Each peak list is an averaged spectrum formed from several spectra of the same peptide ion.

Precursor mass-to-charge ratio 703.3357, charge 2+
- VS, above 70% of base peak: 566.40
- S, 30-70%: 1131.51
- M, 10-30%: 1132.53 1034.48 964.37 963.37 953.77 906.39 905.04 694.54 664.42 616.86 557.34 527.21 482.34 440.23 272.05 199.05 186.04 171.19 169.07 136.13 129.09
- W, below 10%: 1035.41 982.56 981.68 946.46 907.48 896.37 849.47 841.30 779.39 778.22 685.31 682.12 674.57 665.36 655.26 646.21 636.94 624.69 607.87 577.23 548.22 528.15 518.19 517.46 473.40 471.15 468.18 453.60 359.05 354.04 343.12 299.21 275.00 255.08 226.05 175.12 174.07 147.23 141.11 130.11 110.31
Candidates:
1) [Acetyl]-MTPAGGANHSPAPR: 99%
Formula: C58H92N20O19S | Monoisotopic mass: 1404.6568 Da | Bond coverage: 13 of 13 | Order not fixed by the main ion series: none
Fragment matches: b1 = 174.07 | y1 = 175.12 | y2-NH3 = 255.08 | y2 = 272.05 | b2 = 275.00 | y3 = 343.12 | b3-H2O = 354.04 | y4 = 440.23 | y9 2+ = 453.60 | y10 2+ = 482.34 | y5 = 527.21 | y5 13C = 528.15 | y12-H2O 2+ or b6 = 557.34 | y12 2+ = 566.40 | y13 2+ = 616.86 | y6-H2O = 646.21 | y6 = 664.42 | y6 13C = 665.36 | parent-H2O 2+ = 694.54 | y7 = 778.22 | y8 = 849.47 | y9 = 906.39 | y9 13C = 907.48 | y10-NH3 = 946.46 | y10 = 963.37 | y10 13C = 964.37 | y11 = 1034.48 | y12 = 1131.51 | y12 13C = 1132.53

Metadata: organism=Zea mays. Fragment ions were generated by HCD. Fragment m/z values are accurate only to about 0.5.